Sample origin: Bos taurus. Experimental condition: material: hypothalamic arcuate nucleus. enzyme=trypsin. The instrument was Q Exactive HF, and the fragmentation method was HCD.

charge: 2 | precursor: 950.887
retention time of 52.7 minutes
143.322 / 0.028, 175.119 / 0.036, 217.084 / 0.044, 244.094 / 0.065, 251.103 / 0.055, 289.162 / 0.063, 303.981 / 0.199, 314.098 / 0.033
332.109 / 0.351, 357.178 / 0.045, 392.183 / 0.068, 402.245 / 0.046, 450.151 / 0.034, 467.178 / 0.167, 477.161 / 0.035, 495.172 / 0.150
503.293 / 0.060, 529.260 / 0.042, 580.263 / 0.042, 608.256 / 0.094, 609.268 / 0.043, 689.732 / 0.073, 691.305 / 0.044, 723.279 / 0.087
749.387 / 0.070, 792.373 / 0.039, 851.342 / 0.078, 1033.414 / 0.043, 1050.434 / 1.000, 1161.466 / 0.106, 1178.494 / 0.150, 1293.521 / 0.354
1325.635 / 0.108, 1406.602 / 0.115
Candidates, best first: no peptide assigned
Observed mass: 1899.759 Da